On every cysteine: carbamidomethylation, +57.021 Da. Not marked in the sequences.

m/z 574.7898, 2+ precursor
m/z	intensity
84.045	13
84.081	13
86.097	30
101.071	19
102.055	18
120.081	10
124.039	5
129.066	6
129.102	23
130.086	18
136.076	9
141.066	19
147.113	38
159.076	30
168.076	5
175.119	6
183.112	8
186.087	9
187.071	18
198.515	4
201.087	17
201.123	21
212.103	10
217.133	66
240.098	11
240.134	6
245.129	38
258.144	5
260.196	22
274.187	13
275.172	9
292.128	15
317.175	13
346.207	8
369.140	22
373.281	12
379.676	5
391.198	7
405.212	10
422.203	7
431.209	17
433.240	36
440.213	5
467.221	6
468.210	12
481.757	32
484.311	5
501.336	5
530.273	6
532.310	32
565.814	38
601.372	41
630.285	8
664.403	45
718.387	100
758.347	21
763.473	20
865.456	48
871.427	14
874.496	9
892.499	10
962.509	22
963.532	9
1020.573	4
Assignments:
718.387 y6
865.456 y7
147.113 y1
433.240 y4
532.310 y5
481.757 y8(2+)
159.076 a2
129.102 y1-H2O
962.509 y8
101.071 immonium Q
130.086 y1-NH3
187.071 b2
102.055 immonium E
431.209 int PFW
84.081 immonium K-NH3
84.045 immonium E-H2O
120.081 immonium F
275.172 y2
346.207 y3
530.273 int PFWV
258.144 y2-NH3
ID: GEPFWVSAQK (99%)
Mods: none
Calculated monoisotopic mass: 1147.5662 Da
Taxon: Sordaria macrospora
Precursor neutral mass: 1147.565 Da
Order taken from the database: G1-E2
Another precursor seems to contribute: QGAEVYQILK (2+, m/z 574.82): b2 186.087, y2 260.196, y3 373.281, y4 501.336, y5 664.403, y6 763.473, y9 1020.573

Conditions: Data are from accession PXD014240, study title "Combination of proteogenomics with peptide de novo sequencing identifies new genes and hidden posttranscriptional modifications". Sample: Sordaria macrospora. The sample: strain: R19027 (wild type); genotype: wild type; genome: PRJNA391581; material: mycelium; time: 7 days; medium: BMM liquid medium; method: trypsin digestion, pH 8. The protease here was trypsin.